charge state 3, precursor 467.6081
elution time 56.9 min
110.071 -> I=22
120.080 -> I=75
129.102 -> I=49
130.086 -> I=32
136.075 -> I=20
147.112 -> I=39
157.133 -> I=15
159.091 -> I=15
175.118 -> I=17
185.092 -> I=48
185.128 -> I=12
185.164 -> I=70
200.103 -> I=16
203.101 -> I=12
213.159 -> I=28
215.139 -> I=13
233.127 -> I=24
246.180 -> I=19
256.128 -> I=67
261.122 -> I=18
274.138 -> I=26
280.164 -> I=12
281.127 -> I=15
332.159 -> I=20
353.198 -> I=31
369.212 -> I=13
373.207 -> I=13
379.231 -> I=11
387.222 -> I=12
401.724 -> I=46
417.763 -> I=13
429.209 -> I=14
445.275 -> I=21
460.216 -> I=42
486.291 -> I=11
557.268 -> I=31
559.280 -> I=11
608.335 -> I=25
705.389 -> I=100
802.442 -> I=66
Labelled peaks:
* 147.11 = y1
* 246.18 = y2
* 445.28 = y4
* 608.34 = y5
* 705.39 = y6
* 353.20 = y6^2
* 802.44 = y7
* 401.72 = y7^2
* 213.16 = b2
* 486.29 = b5
* 129.10 = y1-H2O
* 130.09 = y1-NH3
* 185.16 = a2
* 157.13 = internal AL-CO
* 185.09 = internal TT-H2O
* 185.13 = internal AL
* 200.10 = internal AQ
* 203.10 = internal TT
* 215.14 = internal IT
* 233.13 = internal PY-CO
* 256.13 = internal TTA-H2O
* 261.12 = internal PY
* 274.14 = internal TTA
* 332.16 = internal PYA
* 379.23 = internal ALPP
* 387.22 = internal ITTA
* 429.21 = internal PPYA
* 460.22 = internal PYAQ
* 557.27 = internal PPYAQ
* 136.08 = imm(Y)
Matches: {"VITTALPPYAQVK": "firm, 99%"}
Mods: none; Chemical formula: C66H109N15O18; Backbone bonds with an ion: 8 of 12; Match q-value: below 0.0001; Source protein: DUF1015 domain-containing protein (NITMOv2_3738, A0A0K2GH05); Residues: 270-282; Species: Nitrospira moscoviensis

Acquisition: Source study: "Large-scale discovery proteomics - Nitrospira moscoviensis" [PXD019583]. The sample comes from Nitrospira moscoviensis. Experimental condition: run type: fraction series; strain: M-1; genome: NZ_CP011801.1; material: cells; medium: NOB mineral salts medium with nitrite; setting: membrane bioreactor, steady state; extract: soluble protein fraction, high pH reversed-phase fractionated; fraction: high pH fraction 6. Protein cleavage by trypsin. Which instrument? Q Exactive.